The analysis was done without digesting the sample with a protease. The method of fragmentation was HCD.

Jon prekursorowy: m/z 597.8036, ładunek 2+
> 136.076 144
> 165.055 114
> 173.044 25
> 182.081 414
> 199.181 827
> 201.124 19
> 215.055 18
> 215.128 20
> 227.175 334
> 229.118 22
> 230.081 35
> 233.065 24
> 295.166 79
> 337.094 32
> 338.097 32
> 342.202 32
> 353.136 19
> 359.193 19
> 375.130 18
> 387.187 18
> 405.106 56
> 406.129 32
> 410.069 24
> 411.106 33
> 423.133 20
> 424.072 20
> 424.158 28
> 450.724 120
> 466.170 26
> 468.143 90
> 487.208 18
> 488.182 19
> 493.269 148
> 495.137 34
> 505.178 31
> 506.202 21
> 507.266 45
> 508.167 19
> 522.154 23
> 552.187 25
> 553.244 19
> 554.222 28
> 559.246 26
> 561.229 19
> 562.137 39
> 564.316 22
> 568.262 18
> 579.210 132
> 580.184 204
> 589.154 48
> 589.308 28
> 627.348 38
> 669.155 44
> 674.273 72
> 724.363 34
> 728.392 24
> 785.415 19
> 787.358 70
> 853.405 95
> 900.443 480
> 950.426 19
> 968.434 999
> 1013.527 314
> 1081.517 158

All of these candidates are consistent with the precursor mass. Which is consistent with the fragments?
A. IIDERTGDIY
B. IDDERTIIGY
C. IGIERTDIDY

A fits best.

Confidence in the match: 99%
What each peak is: y8 (968.434); a2 (199.181); b8 (900.443); y1 (182.081); b2 (227.175); b9 (1013.527); y9 (1081.517); Y immonium (136.076); b8++ (450.724); y7 (853.405); y2 (295.166); b9++ (507.266); b5 (627.348); y6 (724.363); b3 (342.202); b6 (728.392); int. ID (229.118); b7 (785.415); y8-H2O (950.426); int. ID-CO (201.124); y5 (568.262); int. TGDI (387.187)